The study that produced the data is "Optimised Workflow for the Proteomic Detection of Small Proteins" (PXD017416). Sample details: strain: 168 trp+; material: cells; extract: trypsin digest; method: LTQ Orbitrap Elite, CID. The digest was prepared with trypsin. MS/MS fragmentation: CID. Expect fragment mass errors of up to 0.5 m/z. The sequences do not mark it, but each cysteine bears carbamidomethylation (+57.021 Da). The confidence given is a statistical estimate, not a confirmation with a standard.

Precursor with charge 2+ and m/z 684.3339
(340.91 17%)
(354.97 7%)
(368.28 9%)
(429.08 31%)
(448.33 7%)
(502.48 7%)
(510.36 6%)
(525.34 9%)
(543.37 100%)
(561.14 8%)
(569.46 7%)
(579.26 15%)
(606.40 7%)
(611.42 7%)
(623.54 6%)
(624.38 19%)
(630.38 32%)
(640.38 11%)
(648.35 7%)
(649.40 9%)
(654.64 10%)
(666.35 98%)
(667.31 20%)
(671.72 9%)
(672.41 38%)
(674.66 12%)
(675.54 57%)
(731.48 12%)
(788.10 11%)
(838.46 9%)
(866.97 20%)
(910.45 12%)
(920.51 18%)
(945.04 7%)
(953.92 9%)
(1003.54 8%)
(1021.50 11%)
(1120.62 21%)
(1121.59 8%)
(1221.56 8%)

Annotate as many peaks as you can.
y4 at 448.33 | y10++ at 606.40 | b7 at 920.51 | b8 +T at 1021.50 | b9 +V at 1120.62 | b10 +T at 1221.56 | b8-H2O at 1003.54 | prec-H2O++ at 675.54 | b9 isotope at 1121.59

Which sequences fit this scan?
RPEMNYETVTK
Match probability: 0.98

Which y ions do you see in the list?
y4 and y10.